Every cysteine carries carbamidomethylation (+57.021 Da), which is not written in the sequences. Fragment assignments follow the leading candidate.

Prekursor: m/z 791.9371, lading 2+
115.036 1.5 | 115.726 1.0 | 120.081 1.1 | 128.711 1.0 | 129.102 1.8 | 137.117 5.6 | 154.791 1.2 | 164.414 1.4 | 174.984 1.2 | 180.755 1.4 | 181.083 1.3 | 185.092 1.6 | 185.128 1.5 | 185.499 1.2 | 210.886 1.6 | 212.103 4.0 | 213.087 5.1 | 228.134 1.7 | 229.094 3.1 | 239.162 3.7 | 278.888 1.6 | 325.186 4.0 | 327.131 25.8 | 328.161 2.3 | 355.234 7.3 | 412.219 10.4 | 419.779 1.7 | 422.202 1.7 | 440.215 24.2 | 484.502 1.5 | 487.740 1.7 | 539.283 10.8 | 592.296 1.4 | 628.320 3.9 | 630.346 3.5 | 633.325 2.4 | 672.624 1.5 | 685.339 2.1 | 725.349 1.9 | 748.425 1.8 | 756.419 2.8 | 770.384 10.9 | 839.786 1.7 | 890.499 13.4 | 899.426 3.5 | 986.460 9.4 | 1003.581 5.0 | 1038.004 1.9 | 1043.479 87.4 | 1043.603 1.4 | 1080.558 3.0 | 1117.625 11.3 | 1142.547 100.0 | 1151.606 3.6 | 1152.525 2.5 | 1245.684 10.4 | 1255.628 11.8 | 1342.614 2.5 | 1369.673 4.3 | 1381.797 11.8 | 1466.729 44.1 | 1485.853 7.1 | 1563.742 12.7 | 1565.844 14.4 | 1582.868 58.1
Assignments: 185.128 (y1 +R(+10)), 630.346 (y6), 890.499 (y8 +FL), 1003.581 (y9 +L), 1117.625 (y10 +N), 1245.684 (y11 +Q), 1381.797 (y12 +K(+8)), 748.425 (y13^2+ +N), 1080.558 (b10-17), 1582.868 (parent), 120.081 (F immonium)
Potential peptides:
* SNK(+8)QNLFLGSLTSR(+10) (0.90)
Calculated mass: 1581.8594 Da | Backbone bonds with an ion: 8 of 13 | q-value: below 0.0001 | Protein: Mitochondrial import inner membrane translocase subunit TIM50 (TIMM50, Q3ZCQ8) | Protein positions: 332-345 | Taxon: Homo sapiens | Observed mass: 1581.860 Da | Residues whose order the peaks leave open: F7-L8, G9-S13

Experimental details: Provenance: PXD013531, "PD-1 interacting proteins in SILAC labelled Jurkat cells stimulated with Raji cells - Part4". Species of origin: Homo sapiens. Jurkat-PD-1-OST cells mixed with SILAC heavy (Lys8/Arg10) Raji cells plus SEE, lysed in n-dodecyl-β-maltoside, Strep-Tactin affinity purification, trypsin digestion; Orbitrap Fusion Lumos HCD data-dependent acquisition. Proteolysis: trypsin. Instrument used: Orbitrap Fusion Lumos. Fragment peaks have been charge-reduced to 1+ wherever their charge could be determined.